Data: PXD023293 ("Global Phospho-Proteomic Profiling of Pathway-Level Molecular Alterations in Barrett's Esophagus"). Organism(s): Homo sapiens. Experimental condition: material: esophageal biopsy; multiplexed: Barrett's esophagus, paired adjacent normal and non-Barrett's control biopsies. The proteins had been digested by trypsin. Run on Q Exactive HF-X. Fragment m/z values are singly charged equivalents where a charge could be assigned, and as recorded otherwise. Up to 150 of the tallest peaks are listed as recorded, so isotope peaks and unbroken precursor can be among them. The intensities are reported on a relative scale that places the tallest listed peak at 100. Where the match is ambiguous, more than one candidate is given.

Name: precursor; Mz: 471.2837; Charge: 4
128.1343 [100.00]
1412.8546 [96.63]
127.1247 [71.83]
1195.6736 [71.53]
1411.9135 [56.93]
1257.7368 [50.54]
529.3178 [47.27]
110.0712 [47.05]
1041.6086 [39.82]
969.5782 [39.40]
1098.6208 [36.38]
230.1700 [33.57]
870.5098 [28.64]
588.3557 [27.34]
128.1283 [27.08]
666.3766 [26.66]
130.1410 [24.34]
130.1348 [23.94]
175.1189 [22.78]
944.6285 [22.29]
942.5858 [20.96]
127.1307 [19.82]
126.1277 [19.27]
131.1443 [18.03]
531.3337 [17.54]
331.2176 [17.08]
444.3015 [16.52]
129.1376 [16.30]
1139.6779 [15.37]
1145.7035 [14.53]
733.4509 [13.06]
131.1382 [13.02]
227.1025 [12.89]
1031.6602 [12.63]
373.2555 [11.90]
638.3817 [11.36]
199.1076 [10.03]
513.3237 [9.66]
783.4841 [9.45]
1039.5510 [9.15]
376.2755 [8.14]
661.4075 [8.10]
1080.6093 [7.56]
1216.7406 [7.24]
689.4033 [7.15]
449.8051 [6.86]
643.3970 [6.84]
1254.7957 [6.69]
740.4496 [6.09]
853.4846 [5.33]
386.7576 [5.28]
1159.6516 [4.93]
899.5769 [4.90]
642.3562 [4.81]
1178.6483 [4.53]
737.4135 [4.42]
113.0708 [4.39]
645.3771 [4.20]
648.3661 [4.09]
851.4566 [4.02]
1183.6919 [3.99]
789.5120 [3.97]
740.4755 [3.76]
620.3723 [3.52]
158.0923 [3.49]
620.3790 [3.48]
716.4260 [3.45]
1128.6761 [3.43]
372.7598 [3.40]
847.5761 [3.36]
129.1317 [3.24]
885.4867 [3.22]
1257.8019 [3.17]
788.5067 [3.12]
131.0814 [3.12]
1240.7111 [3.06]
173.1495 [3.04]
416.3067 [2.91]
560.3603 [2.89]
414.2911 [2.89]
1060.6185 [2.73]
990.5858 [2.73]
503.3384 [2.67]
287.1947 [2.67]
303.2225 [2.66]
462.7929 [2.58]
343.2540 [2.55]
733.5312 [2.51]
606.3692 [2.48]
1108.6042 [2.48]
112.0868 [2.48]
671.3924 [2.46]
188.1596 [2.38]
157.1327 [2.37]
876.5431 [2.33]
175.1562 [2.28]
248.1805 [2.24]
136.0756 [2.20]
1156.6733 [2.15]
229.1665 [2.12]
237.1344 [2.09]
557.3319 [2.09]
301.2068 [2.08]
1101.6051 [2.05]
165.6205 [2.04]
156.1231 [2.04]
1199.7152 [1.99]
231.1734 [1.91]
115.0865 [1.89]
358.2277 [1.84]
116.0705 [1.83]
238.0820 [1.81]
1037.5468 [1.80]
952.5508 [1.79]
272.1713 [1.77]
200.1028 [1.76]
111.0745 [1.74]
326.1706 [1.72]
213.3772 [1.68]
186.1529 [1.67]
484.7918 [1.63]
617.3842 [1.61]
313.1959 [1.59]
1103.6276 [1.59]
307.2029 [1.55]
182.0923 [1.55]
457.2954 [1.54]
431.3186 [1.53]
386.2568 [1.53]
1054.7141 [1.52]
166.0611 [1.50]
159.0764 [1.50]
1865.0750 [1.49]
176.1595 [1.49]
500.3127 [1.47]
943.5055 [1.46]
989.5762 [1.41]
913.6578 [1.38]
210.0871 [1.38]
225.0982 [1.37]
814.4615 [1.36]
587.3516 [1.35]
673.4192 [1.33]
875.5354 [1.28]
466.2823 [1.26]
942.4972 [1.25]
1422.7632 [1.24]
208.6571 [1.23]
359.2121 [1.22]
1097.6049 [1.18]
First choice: [TMT6plex]-LADHANSPNK[TMT6plex]K[TMT6plex]
Confidence in the match: 99%
Molecular formula: C74[13C]12H143N20[15N]3O23 | Bond coverage: 10 of 10 | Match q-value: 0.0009 | Protein's organism: Homo sapiens | Observed mass: 1881.106 Da | Termini: one end was not made by the enzyme | Order not fixed by the main ion series: none
Fragment matches:
m/z 376.2755: y1
m/z 733.5312: y2
m/z 847.5761: y3
m/z 944.6285: y4
m/z 1031.6602: y5
m/z 1145.7035: y6
m/z 1216.7406: y7
m/z 343.2540: b1
m/z 414.2911: b2
m/z 529.3178: b3
m/z 666.3766: b4
m/z 737.4135: b5
m/z 851.4566: b6
m/z 1128.6761: y6-NH3
m/z 1199.7152: y7-NH3
m/z 648.3661: b4-H2O
m/z 638.3817: a4
m/z 110.0712: imm(H)
m/z 230.1700: cleaved tag
m/z 126.1277: reporter ion
m/z 127.1247: reporter ion
m/z 127.1307: reporter ion
m/z 128.1283: reporter ion
m/z 128.1343: reporter ion
m/z 129.1317: reporter ion
m/z 129.1376: reporter ion
m/z 130.1348: reporter ion
m/z 130.1410: reporter ion
m/z 131.1382: reporter ion
m/z 131.1443: reporter ion
m/z 111.0745: imm(H)+i
m/z 231.1734: cleaved tag+i